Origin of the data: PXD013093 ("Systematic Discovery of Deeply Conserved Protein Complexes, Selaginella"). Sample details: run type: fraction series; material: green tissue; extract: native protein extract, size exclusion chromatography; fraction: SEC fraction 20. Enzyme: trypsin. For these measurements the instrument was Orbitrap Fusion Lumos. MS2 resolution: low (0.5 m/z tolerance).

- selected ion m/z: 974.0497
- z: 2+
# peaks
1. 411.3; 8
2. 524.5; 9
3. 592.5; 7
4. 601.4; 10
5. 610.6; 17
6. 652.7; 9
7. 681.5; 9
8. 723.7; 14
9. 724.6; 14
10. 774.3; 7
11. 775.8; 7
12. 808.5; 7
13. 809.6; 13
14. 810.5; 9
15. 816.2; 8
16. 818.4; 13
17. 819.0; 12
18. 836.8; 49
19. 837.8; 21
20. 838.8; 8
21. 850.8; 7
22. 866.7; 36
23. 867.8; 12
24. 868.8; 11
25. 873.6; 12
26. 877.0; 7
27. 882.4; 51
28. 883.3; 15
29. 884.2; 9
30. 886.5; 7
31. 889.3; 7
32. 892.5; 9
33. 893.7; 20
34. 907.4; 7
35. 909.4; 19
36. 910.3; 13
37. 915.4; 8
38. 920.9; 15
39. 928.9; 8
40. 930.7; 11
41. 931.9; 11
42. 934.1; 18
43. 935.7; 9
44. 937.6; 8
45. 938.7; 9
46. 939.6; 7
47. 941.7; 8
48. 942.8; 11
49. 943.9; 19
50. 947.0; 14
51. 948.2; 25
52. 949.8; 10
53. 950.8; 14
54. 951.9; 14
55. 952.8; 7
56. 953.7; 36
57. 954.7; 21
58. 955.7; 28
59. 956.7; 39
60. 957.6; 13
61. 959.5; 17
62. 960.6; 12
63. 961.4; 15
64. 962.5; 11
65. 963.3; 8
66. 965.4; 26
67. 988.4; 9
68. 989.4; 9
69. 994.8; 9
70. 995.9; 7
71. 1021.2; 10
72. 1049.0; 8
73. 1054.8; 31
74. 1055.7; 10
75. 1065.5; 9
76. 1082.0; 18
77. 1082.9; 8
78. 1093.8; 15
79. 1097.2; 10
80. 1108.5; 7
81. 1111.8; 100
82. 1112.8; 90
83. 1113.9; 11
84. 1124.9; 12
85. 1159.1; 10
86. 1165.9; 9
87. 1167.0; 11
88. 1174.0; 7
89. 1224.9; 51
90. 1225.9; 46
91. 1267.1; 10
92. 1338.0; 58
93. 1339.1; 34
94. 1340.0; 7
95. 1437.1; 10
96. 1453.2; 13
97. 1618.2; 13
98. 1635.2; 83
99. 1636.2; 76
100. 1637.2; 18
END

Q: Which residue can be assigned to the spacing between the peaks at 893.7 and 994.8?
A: The spacing comes out at 101.1. That corresponds to threonine (T), residue mass 101.0.

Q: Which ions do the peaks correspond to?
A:
592.5,b6-H2O+
610.6,b6+
681.5,y6+
723.7,b7+
809.6,y7+
818.4,y16++
836.8,b8+
837.8,b8+ isotope
850.8,b17++
866.7,y8+
867.8,y8+ isotope
882.4,y17++
893.7,b9+
935.7,y9-H2O+
938.7,y18++
953.7,y9+
954.7,y9+ isotope
965.4,precursor-H2O++
994.8,b10+
995.9,b10+ isotope
1054.8,y10+
1055.7,y10+ isotope
1082.0,b11+
1082.9,b11+ isotope
1093.8,y11-H2O+
1111.8,y11+
1224.9,y12+
1225.9,y12+ isotope
1267.1,b13+
1338.0,y13+
1339.1,y13+ isotope
1437.1,y14+
1635.2,y16+
1636.2,y16+ isotope

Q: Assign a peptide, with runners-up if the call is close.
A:
1. ALKPTVLIGTSGQGQTFTK - almost certain, 99%

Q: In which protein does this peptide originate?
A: Malic enzyme (SELMODRAFT_183698, D8SY12), residues 410 to 428; it is shared, with other genes numbering 1.

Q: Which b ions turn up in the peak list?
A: b6, b7, b8, b9, b10, b11, b13 and b17.

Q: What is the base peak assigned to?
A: The ion at m/z 1111.8 is y11+, corresponding to the last 11 residues (GTSGQGQTFTK), charge 1+.

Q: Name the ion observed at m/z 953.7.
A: The peak at m/z 953.7 belongs to y9+, i.e. the last 9 residues (SGQGQTFTK), charge 1+.